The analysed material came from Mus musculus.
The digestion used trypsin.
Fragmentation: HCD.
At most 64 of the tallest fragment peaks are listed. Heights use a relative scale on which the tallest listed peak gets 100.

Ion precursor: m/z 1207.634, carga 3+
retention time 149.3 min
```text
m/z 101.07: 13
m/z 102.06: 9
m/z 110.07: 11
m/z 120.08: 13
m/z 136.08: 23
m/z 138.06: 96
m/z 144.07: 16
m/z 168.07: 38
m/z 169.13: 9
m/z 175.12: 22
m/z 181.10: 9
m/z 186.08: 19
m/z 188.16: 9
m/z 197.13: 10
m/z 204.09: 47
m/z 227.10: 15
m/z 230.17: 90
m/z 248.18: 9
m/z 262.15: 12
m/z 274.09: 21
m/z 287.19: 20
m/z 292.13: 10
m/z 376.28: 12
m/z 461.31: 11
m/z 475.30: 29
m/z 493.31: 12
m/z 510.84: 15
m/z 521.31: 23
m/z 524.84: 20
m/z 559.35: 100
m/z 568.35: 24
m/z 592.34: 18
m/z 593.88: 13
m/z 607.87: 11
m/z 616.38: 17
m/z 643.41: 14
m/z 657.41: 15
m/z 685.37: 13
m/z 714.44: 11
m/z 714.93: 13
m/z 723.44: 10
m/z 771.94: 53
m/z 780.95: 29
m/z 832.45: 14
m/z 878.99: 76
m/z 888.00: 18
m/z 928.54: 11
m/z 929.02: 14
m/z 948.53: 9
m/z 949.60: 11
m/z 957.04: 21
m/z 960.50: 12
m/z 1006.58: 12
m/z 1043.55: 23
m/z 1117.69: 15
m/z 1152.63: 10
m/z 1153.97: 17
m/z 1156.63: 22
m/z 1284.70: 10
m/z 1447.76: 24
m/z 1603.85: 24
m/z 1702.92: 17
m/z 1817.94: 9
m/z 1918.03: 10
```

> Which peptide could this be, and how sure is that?
(+229.16)-GPHAK(+229.16)VS(+79.97)PVNDVDVGVYQLM(+15.99)QSEQLLSR, probability 99%

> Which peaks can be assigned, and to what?
101.07 -> imm(Q) | 102.06 -> imm(E) | 110.07 -> imm(H) | 136.08 -> imm(Y) | 169.13 -> int PV-CO | 175.12 -> y1 | 197.13 -> int PV | 230.17 -> whole tag | 262.15 -> y2 | 287.19 -> b1 | 292.13 -> int YQ | 475.30 -> b5²⁺ | 493.31 -> a3 | 521.31 -> b3 | 524.84 -> b6²⁺ | 559.35 -> b7-H3PO4²⁺ | 592.34 -> b4 | 607.87 -> b8-H3PO4²⁺ | 616.38 -> y5 | 657.41 -> b9-H3PO4²⁺ | 714.44 -> b10-H3PO4²⁺ | 714.93 -> b10-H3PO4²⁺ M+1 | 771.94 -> b11-H3PO4²⁺ | 832.45 -> y7 | 878.99 -> b13-H3PO4²⁺ | 928.54 -> b14-H3PO4²⁺ | 949.60 -> b5 | 957.04 -> b15-H3PO4²⁺ | 1006.58 -> b16-H3PO4²⁺ | 1043.55 -> y9-CH4SO | 1117.69 -> b7-H3PO4 | 1156.63 -> y10-CH4SO | 1284.70 -> y11-CH4SO | 1447.76 -> y12-CH4SO | 1603.85 -> y14-CH4SO | 1702.92 -> y15-CH4SO | 1817.94 -> y16-CH4SO

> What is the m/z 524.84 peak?
m/z 524.84 corresponds to b6²⁺, i.e. the first 6 residues (GPHAKV), charge 2+.

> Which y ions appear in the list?
y1, y2, y5 and y7.

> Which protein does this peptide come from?
Charged multivesicular body protein 7 (Chmp7, Q8R1T1), residues 226 to 253.